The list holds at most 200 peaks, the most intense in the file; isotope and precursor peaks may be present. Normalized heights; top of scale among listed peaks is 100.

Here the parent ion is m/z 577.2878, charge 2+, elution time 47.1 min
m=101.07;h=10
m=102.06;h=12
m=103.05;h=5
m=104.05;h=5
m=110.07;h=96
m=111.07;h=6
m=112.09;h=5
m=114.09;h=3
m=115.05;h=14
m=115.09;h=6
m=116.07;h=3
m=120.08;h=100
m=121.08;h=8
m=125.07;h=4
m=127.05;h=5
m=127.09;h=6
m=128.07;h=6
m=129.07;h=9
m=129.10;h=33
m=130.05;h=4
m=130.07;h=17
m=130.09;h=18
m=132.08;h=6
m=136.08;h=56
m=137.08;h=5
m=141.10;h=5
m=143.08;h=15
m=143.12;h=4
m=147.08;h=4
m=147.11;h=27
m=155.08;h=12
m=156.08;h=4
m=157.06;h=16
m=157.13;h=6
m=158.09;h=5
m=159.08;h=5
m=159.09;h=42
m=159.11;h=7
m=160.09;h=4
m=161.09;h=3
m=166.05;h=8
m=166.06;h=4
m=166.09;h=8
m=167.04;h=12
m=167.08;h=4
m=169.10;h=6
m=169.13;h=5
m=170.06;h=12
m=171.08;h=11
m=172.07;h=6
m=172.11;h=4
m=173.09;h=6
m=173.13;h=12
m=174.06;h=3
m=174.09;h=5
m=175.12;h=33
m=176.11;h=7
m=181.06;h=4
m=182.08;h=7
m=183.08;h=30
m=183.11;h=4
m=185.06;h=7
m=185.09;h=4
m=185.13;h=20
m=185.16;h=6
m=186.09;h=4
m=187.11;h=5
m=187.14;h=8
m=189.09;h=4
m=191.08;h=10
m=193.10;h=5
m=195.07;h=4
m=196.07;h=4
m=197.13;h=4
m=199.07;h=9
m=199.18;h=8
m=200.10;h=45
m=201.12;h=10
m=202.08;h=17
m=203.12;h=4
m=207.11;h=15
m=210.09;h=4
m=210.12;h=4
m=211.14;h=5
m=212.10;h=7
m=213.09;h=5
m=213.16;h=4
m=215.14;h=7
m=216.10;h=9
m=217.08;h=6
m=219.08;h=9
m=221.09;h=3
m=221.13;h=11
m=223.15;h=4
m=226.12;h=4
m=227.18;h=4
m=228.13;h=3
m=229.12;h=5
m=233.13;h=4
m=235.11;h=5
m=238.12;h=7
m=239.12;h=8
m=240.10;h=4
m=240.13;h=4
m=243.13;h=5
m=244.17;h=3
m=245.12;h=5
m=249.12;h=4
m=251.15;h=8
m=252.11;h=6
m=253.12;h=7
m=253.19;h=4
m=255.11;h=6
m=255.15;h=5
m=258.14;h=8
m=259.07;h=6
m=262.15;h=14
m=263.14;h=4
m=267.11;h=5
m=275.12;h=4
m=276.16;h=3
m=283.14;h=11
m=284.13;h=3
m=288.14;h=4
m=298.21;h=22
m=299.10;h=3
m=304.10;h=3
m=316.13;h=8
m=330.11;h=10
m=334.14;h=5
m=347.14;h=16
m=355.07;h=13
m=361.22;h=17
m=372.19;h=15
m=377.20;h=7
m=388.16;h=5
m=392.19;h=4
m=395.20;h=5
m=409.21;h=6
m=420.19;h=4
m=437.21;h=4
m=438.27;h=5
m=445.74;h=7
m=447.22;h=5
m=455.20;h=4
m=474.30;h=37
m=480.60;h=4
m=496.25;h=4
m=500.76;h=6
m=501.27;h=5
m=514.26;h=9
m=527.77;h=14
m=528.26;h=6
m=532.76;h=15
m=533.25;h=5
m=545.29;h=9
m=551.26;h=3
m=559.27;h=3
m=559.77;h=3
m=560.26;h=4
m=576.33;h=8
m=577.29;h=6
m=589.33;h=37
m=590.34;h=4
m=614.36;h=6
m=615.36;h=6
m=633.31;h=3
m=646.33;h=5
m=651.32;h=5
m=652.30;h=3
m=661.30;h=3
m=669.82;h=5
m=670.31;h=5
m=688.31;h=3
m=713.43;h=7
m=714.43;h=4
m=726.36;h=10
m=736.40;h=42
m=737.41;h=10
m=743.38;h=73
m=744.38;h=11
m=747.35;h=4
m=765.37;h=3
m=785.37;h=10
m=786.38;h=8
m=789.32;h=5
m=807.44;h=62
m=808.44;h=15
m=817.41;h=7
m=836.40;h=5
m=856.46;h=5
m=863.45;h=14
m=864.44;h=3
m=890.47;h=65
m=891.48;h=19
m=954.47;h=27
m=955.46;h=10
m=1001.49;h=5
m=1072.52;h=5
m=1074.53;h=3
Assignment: AQM(ox)AFDIVSR (99%)
Modifications: oxidation on M3
Formula: C49H80N14O16S
Calculated mass: 1152.5597 Da
Intensity explained: 33%
Source protein: LD07883p (Dmel\CG10375, Q9VCH9)
Taxon: Drosophila melanogaster
Order not fixed by the main ion series: A1-Q2
Matched peaks: imm F = 120.08, y(8)-CH4SO = 890.47, y(7) = 807.44, b(2) = 200.10, y(6) = 736.40, y(4) = 474.30, y(5) = 589.33, y(1) = 175.12, b(2)-NH3 = 183.08, y(8) = 954.47, y(8)-CH4SO+i = 891.48, y(3) = 361.22, b(3) = 347.14, y(9)-H2O²⁺ = 532.76, y(7)+i = 808.44, y(2) = 262.15, b(3)-CH4SO = 283.14, imm Q = 101.07, y(6)+i = 737.41, b(3)-NH3 = 330.11, p-CH4SO²⁺ = 545.29, imm F+i = 121.08, p²⁺ = 577.29, int AFD = 334.14, y(1)-NH3 = 158.09, int AFDI = 447.22, imm M = 104.05, y(2)-NH3 = 245.12, imm R-NH3 = 112.09, y(9)-NH3²⁺ = 533.25, y(5)+i = 590.34, a(2) = 172.11

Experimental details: The sample was taken from Drosophila melanogaster. The peptides come from proteins digested with trypsin. Instrument and fragmentation method: Q Exactive, HCD.